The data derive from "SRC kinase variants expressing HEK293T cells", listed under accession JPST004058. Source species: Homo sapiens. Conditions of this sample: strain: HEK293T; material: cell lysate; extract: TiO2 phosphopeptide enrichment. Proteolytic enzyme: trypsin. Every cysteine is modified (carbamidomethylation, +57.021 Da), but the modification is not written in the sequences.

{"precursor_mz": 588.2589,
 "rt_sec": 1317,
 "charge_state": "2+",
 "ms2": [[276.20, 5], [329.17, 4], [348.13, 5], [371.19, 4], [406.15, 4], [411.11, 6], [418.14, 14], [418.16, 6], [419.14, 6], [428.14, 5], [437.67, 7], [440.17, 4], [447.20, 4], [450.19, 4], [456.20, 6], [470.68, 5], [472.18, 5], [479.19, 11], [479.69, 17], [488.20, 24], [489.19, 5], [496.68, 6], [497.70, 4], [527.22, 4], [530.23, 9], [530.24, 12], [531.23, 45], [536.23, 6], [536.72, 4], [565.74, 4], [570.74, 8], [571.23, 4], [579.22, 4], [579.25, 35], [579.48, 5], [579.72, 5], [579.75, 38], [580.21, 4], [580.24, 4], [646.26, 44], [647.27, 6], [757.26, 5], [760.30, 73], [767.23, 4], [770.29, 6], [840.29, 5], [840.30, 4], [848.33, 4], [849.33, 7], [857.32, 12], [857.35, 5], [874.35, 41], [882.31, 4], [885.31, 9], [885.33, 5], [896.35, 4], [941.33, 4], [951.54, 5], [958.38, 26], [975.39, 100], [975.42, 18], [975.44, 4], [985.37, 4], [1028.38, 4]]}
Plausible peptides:
#1 SLTNNDLY[Phospho]R (near certain, 99%)
Chemical formula: C46H75N14O20P; Intensity explained: 65%; Cleavages seen: 6 of 8; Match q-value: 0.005; Protein: Zinc finger CCHC-type and RNA-binding motif-containing protein 1 (ZCRB1, Q8TBF4); Location: 20-28
Fragment assignments:
| m/z | ion |
|---|---|
| 418.14 | y2 |
| 437.67 | y6++ |
| 479.19 | y7-H2O++ |
| 479.69 | y7-NH3++ |
| 488.20 | y7++ |
| 531.23 | y3 |
| 536.23 | y8-NH3++ |
| 579.25 | parent-H2O++ |
| 579.75 | parent-NH3++ |
| 646.26 | y4 |
| 760.30 | y5 |
| 857.32 | y6-NH3 |
| 874.35 | y6 |
| 958.38 | y7-NH3 |
| 975.39 | y7 |